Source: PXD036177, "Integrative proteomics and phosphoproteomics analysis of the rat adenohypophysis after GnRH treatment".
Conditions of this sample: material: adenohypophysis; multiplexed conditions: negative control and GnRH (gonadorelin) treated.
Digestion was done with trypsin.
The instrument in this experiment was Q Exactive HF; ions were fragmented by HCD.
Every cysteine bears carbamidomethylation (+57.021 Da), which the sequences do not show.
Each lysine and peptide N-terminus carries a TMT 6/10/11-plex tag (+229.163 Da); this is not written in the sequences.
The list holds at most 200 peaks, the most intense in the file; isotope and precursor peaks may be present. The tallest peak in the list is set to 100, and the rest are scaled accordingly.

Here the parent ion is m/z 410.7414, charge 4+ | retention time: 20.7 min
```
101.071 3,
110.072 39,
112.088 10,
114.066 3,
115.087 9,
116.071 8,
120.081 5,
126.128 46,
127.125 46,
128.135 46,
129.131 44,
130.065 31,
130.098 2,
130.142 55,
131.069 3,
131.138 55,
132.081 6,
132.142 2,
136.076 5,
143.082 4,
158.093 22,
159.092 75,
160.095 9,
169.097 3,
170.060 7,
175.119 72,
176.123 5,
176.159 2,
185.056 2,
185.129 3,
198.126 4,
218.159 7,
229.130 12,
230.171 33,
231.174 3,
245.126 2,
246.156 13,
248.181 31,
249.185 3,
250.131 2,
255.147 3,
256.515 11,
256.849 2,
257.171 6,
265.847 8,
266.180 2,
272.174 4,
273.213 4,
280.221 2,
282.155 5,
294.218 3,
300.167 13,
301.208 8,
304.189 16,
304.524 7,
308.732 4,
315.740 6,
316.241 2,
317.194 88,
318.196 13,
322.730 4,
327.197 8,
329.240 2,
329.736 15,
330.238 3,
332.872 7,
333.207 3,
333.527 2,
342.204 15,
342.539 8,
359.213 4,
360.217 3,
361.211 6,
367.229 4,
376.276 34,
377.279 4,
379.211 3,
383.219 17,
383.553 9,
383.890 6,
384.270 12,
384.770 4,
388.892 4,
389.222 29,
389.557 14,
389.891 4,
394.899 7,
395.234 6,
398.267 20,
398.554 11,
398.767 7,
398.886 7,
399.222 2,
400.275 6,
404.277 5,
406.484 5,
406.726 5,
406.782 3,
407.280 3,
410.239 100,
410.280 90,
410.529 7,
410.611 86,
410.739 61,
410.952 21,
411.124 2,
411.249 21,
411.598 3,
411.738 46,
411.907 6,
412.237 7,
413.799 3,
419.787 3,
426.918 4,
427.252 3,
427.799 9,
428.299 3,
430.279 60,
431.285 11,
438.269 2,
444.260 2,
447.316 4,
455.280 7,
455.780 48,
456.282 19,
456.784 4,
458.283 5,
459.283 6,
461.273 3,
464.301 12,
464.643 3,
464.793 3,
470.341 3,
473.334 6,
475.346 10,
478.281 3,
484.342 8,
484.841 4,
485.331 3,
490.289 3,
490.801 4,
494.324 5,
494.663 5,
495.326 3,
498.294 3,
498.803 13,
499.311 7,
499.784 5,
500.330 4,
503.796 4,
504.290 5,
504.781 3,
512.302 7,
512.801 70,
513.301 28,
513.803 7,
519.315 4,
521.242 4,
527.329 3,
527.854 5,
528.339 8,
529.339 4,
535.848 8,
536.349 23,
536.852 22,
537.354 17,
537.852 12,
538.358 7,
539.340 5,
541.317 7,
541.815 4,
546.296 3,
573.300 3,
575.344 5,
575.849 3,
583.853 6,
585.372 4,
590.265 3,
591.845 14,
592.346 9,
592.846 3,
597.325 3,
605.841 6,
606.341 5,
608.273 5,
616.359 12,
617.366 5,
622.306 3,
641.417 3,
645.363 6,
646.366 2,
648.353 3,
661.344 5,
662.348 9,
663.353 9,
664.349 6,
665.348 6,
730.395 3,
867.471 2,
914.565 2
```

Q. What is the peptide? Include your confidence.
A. KAHDNWLAAR (99%)

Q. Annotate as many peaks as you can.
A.
mz,ion
110.07,immonium H
112.09,immonium R-17
115.09,internal-AA-28
126.13,tag reporter
127.13,tag reporter
128.14,tag reporter
129.13,tag reporter
130.14,tag reporter
131.14,tag reporter
132.14,tag reporter iso1
143.08,internal-AA
158.09,y1-17
159.09,immonium W
160.10,immonium W iso1
175.12,y1
176.12,y1 iso1
185.13,internal-LA
229.13,y2-17
230.17,cleaved tag
231.17,cleaved tag iso1
246.16,y2
265.85,b3^3
266.18,b3^3 iso1
294.22,b1^2
300.17,y3-17
304.19,b4^3
304.52,b4^3 iso1
317.19,y3
318.20,y3 iso1
329.74,b2^2
330.24,b2^2 iso1
342.20,b5^3
342.54,b5^3 iso1
398.27,b3^2
398.77,b3^2 iso1
406.48,prec-17^4
410.74,prec^4
430.28,y4
431.29,y4 iso1
455.78,b4^2
456.28,b4^2 iso1
456.78,b4^2 iso2
503.80,b5-18^2
504.29,b5-17^2
512.80,b5^2
513.30,b5^2 iso1
513.80,b5^2 iso2
597.33,b6-17^2
605.84,b6^2
606.34,b6^2 iso1
616.36,y5
617.37,y5 iso1
730.40,y6

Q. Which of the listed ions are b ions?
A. b1, b2, b3, b4, b5 and b6.

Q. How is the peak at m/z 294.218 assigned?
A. What appears at m/z 294.218 is b1^2, namely the first residue (K), charge 2+.